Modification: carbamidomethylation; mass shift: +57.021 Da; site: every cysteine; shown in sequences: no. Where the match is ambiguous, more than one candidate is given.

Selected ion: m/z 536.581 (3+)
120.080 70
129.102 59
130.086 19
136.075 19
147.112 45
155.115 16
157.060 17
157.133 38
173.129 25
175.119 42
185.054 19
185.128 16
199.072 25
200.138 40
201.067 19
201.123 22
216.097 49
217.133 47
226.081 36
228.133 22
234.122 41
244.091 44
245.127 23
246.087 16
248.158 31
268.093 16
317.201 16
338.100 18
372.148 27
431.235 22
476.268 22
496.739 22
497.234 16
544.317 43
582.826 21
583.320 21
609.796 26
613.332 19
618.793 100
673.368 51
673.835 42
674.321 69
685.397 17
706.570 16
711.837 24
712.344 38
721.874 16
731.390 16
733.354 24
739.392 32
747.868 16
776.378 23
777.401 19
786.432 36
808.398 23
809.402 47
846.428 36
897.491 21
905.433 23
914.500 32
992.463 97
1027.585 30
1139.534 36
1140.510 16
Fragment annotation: 147.11 = y1 | 248.16 = y2 | 476.27 = y4 | 613.33 = y5 | 776.38 = y6 | 905.43 = y7 | 992.46 = y8 | 496.74 = y8²⁺ | 1139.53 = y9 | 618.79 = y10²⁺ | 244.09 = b2 | 372.15 = b3 | 129.10 = y1-H2O | 130.09 = y1-NH3 | 609.80 = y10-H2O²⁺ | 674.32 = y11-NH3²⁺ | 226.08 = b2-H2O | 216.10 = a2 | 217.13 = internal PF-CO | 245.13 = internal PF | 120.08 = immonium F | 136.08 = immonium Y
Candidates:
#1 NEQPFSEYHDLTK (99%)
Modifications: none | Share of listed intensity explained: 46% | Bonds covered: 10 of 12 | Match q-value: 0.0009 | Protein's organism: Caenorhabditis elegans | Neutral mass: 1606.721 Da | Stretches of unproven order: N1-E2, D10-L11

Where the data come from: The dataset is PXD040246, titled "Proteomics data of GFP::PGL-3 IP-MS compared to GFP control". Sample from Caenorhabditis elegans. The sample: material: embryos; treatment: heat stress (26 °C); extract: GFP-Trap immunoprecipitation. Protein digestion was performed with trypsin. MS2 spectra: HCD, acquired on Orbitrap Exploris 480.